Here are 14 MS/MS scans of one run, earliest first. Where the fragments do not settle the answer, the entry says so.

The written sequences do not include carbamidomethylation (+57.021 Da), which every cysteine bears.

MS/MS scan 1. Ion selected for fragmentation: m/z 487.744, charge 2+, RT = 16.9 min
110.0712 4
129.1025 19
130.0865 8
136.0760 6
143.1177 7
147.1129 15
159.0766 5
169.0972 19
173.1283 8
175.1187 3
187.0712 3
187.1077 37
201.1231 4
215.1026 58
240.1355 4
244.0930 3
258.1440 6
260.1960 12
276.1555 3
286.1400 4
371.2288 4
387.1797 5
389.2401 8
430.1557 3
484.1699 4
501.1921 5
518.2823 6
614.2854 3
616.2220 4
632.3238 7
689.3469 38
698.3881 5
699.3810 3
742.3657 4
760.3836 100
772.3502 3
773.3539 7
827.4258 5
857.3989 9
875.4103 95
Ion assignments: y7 at 760.3836; y8 at 875.4103; b2 at 215.1026; y6 at 689.3469; a2 at 187.1077; y1-18 at 129.1025; y1 at 147.1129; y2 at 260.1960; y8-18 at 857.3989; y1-17 at 130.0865; y3 at 389.2401; y5 at 632.3238; a3 at 258.1440; y4 at 518.2823; int. DA-28 at 159.0766; b3 at 286.1400; y3-18 at 371.2288; int. DA at 187.0712; int. NE at 244.0930; int. GNEE at 430.1557
Proposed sequence: VDAGNEELK (prob. 0.99)
Order not shown by the fragments: none

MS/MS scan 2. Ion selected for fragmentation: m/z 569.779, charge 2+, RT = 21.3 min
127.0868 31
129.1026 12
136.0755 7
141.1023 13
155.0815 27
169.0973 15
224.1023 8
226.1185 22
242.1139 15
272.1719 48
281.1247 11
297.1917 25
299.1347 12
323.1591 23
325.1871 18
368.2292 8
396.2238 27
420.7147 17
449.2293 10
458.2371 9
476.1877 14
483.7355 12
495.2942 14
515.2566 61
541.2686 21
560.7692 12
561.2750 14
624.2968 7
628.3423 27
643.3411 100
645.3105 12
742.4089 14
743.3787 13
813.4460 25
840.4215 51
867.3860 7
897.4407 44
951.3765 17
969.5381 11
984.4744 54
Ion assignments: y5 at 515.2566; y10 at 984.4744; y8 at 840.4215; y2 at 272.1719; y9 at 897.4407; a2 at 127.0868; b2 at 155.0815; y6 at 628.3423; y11^2 at 541.2686; y8^2 at 420.7147; b3 at 242.1139; prec-18^2 isotope at 561.2750; y10-18^2 at 483.7355; prec-18^2 at 560.7692; b4 at 299.1347; b4-18 at 281.1247; y9^2 at 449.2293; y4 at 458.2371; b3-18 at 224.1023; b10 at 867.3860; b7 at 624.2968
Proposed sequence: GPSGPDLGGEPR (prob. 0.99)
Order not shown by the fragments: P5-D6, G9-E10, P11-R12

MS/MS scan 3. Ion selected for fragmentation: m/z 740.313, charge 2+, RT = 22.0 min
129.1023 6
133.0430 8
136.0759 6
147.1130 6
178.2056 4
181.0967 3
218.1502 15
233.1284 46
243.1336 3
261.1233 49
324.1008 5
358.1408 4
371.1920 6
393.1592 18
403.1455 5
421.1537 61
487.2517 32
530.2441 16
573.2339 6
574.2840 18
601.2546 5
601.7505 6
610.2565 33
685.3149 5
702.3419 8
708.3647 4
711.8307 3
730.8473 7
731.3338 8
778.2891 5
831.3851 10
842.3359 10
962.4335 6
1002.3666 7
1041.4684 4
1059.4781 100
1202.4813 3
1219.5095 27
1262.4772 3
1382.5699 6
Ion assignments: y10 at 1059.4781; b3 at 421.1537; b2 at 261.1233; a2 at 233.1284; y11^2 at 610.2565; y5 at 487.2517; y11 at 1219.5095; a3 at 393.1592; y6 at 574.2840; y10^2 at 530.2441; y2 at 218.1502; y8 at 831.3851; imm C(cam) at 133.0430; y7 at 702.3419; y9 at 962.4335; int. PMEQS at 573.2339; y1 at 147.1130; y12 at 1382.5699; imm Y at 136.0759; y11-17^2 at 601.7505; y1-18 at 129.1023; y11-18^2 at 601.2546; int. YC at 324.1008; y7-17 at 685.3149; b6 at 778.2891; b3-18 at 403.1455; int. PME at 358.1408; y10-18 at 1041.4684; b11 at 1262.4772; y11-17 at 1202.4813
Proposed sequence: PYCPMEQSPGDAK (prob. 0.99)
Order not shown by the fragments: P9-D11

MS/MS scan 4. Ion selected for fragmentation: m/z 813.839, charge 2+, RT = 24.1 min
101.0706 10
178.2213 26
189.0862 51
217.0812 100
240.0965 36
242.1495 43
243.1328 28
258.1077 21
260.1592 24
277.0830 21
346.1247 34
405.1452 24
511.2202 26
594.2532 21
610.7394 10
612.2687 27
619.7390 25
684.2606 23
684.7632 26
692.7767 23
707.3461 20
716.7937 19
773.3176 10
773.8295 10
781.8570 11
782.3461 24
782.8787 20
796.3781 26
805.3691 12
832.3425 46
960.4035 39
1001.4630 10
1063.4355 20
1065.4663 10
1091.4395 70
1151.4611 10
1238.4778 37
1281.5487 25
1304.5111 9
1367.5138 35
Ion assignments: b2 at 217.0812; b9 at 1091.4395; a2 at 189.0862; b7 at 832.3425; y2-18 at 242.1495; b8 at 960.4035; b10 at 1238.4778; int. EQ-18 at 240.0965; b11 at 1367.5138; b3 at 346.1247; y2-17 at 243.1328; b11^2 isotope at 684.7632; y10 at 1281.5487; b10^2 at 619.7390; y2 at 260.1592; int. M[Oxidation]EQ at 405.1452; b11^2 at 684.2606; int. EQ at 258.1077; int. M[Oxidation]E at 277.0830; a9 at 1063.4355; y8 at 1065.4663; imm Q at 101.0706; b10-18^2 at 610.7394
Proposed sequence: SEESENRQMM[Oxidation]EQL (prob. 0.95)
Order not shown by the fragments: S1-E2, S4-E5, N6-R7, Q12-L13

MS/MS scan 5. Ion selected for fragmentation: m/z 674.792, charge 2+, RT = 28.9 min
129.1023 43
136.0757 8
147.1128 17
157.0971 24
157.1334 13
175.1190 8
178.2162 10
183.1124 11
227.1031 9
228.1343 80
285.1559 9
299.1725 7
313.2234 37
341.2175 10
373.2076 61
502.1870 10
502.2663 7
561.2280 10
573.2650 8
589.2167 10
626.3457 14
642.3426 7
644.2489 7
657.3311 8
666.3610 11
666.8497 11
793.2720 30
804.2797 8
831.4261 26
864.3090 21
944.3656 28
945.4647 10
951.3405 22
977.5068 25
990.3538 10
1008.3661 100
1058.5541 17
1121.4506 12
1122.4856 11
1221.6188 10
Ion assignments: y9 at 1008.3661; b3 at 228.1343; a2 at 129.1023; a4 at 313.2234; y6 at 793.2720; y9-64 at 944.3656; b2 at 157.0971; y8 at 951.3405; y7 at 864.3090; y10 at 1121.4506; y4 at 589.2167; y10^2 at 561.2280; b4 at 341.2175; y3 at 502.1870; y9-18 at 990.3538; int. GAIG at 299.1725
Proposed sequence: VGAIGSAGM[Oxidation]SHCW (prob. 0.99)
Order not shown by the fragments: V1-G2, G8-M9, H11-W13

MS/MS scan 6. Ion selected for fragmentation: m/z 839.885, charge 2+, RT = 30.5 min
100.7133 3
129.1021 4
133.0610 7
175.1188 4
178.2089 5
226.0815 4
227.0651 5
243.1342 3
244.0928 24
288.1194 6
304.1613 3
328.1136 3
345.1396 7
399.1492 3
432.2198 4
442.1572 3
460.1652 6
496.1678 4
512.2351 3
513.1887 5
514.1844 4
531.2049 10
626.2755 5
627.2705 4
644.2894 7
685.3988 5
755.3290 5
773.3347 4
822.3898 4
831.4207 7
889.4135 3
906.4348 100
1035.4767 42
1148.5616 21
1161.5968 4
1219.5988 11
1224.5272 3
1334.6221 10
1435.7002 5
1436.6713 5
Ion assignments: y7 at 906.4348; y8 at 1035.4767; b2 at 244.0928; y9 at 1148.5616; y10 at 1219.5988; b5 at 531.2049; y11 at 1334.6221; b6 at 644.2894; b3 at 345.1396; int. TDA at 288.1194; b4 at 460.1652; b2-17 at 227.0651; b5-18 at 513.1887; b6-18 at 626.2755; b7 at 773.3347; y3 at 432.2198; y1 at 175.1188; b2-18 at 226.0815; b6-18 isotope at 627.2705; b4-18 at 442.1572; b3-17 at 328.1136; y7-17 at 889.4135; y2 at 304.1613; int. LE at 243.1342
Proposed sequence: DQTDALEPM[Dioxidation]TLQER (prob. 0.85)
Order not shown by the fragments: D1-Q2, P8-L11

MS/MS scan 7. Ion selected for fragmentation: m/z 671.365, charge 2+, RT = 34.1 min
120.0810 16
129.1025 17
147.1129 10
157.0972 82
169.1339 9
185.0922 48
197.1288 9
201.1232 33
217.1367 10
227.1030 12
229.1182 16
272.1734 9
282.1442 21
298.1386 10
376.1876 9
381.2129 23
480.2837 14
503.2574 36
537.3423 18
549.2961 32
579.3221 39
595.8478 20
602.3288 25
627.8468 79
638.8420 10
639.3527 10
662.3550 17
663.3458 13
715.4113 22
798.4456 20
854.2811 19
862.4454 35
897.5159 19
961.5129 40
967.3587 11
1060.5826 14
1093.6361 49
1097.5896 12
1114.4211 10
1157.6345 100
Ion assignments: y11 at 1157.6345; a2 at 157.0972; y11-64 at 1093.6361; b2 at 185.0922; y9 at 961.5129; y11^2 at 579.3221; y5 at 503.2574; y8 at 862.4454; y6 at 602.3288; b4 at 381.2129; y7 at 715.4113; b3 at 282.1442; y8-64 at 798.4456; y9-64 at 897.5159; prec-18^2 at 662.3550; b5 at 480.2837; y10 at 1060.5826; int. PV at 197.1288; y2 at 272.1734; int. PV-28 at 169.1339
Proposed sequence: PSPVVM[Oxidation]LVGSSPR (prob. 0.70) or PPSVVM[Oxidation]LVGSSPR (prob. 0.05)
The order of two neighbouring residues is in doubt.

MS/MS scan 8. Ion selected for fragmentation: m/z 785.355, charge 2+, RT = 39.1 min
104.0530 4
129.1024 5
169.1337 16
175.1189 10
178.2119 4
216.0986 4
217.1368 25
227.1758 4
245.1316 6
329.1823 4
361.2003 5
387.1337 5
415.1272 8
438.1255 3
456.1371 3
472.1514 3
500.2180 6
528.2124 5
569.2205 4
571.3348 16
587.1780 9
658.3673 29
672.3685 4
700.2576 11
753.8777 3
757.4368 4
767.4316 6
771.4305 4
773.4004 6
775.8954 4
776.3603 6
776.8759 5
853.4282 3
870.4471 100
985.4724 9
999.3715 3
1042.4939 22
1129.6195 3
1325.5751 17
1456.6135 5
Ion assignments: y7 at 870.4471; y5 at 658.3673; a2 at 217.1368; y9 at 1042.4939; y12 at 1325.5751; y4 at 571.3348; b7 at 700.2576; y1 at 175.1189; y8 at 985.4724; int. MD[Dehydrated]GE at 415.1272; a5 at 500.2180; y6 at 773.4004; b2 at 245.1316; b5 at 528.2124; y2 at 361.2003; y13 at 1456.6135; imm M at 104.0530; b10 at 999.3715; y7-17 at 853.4282
Proposed sequence: LMD[Dehydrated]GEGDPDSPLWR (prob. 0.45) or LMDGE[Dehydrated]GDPDSPLWR (prob. 0.40)
The doubt is over which residue is modified.

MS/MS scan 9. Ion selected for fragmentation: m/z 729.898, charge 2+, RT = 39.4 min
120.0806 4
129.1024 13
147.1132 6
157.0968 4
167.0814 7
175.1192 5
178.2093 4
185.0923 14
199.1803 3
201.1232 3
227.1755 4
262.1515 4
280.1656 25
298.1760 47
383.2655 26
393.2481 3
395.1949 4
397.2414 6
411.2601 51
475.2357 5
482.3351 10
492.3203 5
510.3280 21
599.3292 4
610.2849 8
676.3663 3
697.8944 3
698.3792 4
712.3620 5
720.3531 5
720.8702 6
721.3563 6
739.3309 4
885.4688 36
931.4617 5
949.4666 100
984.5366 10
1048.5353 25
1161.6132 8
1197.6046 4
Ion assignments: y8 at 949.4666; b4 at 411.2601; b3 at 298.1760; y8-64 at 885.4688; a4 at 383.2655; y9 at 1048.5353; b3-18 at 280.1656; b5 at 510.3280; b2 at 185.0923; y1-18 at 129.1024; y9-64 at 984.5366; a5 at 482.3351; y10 at 1161.6132; y5 at 610.2849; b2-18 at 167.0814; y1 at 147.1132; y8-18 at 931.4617; y8^2 at 475.2357; b5-18 at 492.3203; int. LI at 227.1755; a2 at 157.0968; y6 at 739.3309; y3 at 395.1949; prec-64^2 at 697.8944; b4-18 at 393.2481; int. SL at 201.1232; int. LI-28 at 199.1803
Proposed sequence: PSLIVPLESQM[Oxidation]TK (prob. 0.99)
Order not shown by the fragments: P1-S2, P6-L7, S9-Q10, M11-T12

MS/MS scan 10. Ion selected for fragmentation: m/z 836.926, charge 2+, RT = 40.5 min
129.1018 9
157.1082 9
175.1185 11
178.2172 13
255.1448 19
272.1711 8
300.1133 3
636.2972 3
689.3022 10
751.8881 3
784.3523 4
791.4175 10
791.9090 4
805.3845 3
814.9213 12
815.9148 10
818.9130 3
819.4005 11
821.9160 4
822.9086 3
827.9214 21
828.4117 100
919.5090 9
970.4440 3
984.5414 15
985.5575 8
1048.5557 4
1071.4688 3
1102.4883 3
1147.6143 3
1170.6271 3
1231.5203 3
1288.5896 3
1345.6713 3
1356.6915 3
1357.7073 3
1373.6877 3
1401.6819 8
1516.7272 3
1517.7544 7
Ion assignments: prec-17^2 at 828.4117; prec-18^2 at 827.9214; y2-17 at 255.1448; y10 at 984.5414; y1 at 175.1185; b4 at 689.3022; y1-18 at 157.1082; y2 at 272.1711; y10 isotope at 985.5575; b12 at 1401.6819; y11 at 1170.6271; a12 at 1373.6877; y13 at 1516.7272; y12 isotope at 1357.7073; y12 at 1356.6915; b11 at 1288.5896; b9 at 1102.4883; b2-17 at 300.1133; b11-17^2 at 636.2972
Proposed sequence: RCWWPSGATVSLPR (prob. 0.99)
Order not shown by the fragments: P5-T9, V10-S11

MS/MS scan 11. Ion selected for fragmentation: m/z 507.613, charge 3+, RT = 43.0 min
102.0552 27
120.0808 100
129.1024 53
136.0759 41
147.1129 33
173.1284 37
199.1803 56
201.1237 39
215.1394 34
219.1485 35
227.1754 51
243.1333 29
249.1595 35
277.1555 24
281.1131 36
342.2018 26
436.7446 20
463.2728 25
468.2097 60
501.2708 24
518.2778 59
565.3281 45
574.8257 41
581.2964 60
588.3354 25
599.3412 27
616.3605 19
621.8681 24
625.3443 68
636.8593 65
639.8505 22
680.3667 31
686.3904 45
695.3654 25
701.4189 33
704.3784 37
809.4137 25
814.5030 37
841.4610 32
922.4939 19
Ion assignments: y5 at 581.2964; y4 at 468.2097; y1-18 at 129.1024; y12^2 at 704.3784; a2 at 215.1394; y1 at 147.1129; b7 at 841.4610; y6 at 680.3667; b2 at 243.1333; b5 at 599.3412; imm E at 102.0552; int. LEV at 342.2018; y7 at 809.4137; y12-18^2 at 695.3654; y11^2 at 639.8505; y8 at 922.4939; y6-64 at 616.3605
Proposed sequence: IEDKILEVLSM[Oxidation]SK (prob. 0.99)
Order not shown by the fragments: D3-I5, S10-S12

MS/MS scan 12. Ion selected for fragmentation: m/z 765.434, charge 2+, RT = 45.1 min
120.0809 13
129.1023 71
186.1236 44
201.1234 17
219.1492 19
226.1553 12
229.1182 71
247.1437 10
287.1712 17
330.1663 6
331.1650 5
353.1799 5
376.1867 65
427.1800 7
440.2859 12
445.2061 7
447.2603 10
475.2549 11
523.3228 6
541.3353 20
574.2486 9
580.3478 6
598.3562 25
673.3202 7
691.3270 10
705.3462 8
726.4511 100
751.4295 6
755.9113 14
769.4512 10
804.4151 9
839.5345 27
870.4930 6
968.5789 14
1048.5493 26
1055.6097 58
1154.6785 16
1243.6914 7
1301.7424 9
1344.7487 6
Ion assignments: -
Proposed sequence: unidentified

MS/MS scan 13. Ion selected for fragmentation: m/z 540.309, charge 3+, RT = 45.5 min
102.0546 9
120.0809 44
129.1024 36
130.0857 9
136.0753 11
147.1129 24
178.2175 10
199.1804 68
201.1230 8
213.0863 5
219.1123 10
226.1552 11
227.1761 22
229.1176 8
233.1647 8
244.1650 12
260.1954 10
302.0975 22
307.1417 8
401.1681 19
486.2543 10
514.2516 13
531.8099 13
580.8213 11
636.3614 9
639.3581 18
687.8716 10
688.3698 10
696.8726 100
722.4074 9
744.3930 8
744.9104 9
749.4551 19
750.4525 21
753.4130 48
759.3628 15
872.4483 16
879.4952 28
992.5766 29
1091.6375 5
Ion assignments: y12^2 at 696.8726; a2 at 199.1804; y13^2 at 753.4130; imm F at 120.0809; y1-18 at 129.1024; y8 at 992.5766; y7 at 879.4952; y1 at 147.1129; int. N[Deamidated]GE at 302.0975; b2 at 227.1761; y6 at 750.4525; int. N[Deamidated]GEV at 401.1681; y11^2 at 639.3581; y2 at 260.1954; y12-18^2 isotope at 688.3698; y12-18^2 at 687.8716; b7-18 at 722.4074; imm E at 102.0546; y1-17 at 130.0857; int. LN[Deamidated]-28 at 201.1230; int. LN[Deamidated] at 229.1176; y9 at 1091.6375
Proposed sequence: ILN[Deamidated]GEVLESFQKLK (prob. 0.90)
Order not shown by the fragments: G4-E5, S9-K12

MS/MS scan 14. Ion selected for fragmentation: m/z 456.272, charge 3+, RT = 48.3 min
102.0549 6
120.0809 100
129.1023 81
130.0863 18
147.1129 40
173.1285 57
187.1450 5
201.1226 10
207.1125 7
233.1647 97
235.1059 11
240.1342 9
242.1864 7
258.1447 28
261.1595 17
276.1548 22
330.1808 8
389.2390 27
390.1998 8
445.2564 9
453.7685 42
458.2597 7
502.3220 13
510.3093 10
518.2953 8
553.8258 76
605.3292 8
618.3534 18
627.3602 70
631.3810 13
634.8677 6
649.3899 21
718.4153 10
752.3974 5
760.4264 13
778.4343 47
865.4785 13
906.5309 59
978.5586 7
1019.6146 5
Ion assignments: imm F at 120.0809; a2 at 233.1647; y1-18 at 129.1023; y9^2 at 553.8258; y10^2 at 627.3602; y7 at 906.5309; int. SI-28 at 173.1285; y6 at 778.4343; y7^2 at 453.7685; y1 at 147.1129; y2-18 at 258.1447; y3 at 389.2390; y2 at 276.1548; y5 at 649.3899; y10-18^2 at 618.3534; y1-17 at 130.0863; b2 at 261.1595; y4 at 502.3220; y5-18 at 631.3810; y6-18 at 760.4264; b7 at 865.4785; int. FS at 235.1059; y8^2 at 510.3093; b6 at 718.4153; int. SI at 201.1226; y7-17^2 at 445.2564; b3-18 at 330.1808; int. EFI at 390.1998; int. IKEF at 518.2953; int. IK at 242.1864; int. SIKE at 458.2597; b8 at 978.5586; int. FS-28 at 207.1125; imm E at 102.0549; y8 at 1019.6146
Proposed sequence: LFSIKEFILEK (prob. 0.99)
Order not shown by the fragments: none

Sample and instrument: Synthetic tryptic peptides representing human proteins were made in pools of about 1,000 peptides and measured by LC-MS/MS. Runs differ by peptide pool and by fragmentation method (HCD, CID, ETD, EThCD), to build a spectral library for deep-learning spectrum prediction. The sample: run type: standard; material: synthetic tryptic peptide pool. Acquisition details: instrument Orbitrap Fusion ETD, fragmentation HCD. The peptides are synthetic standards.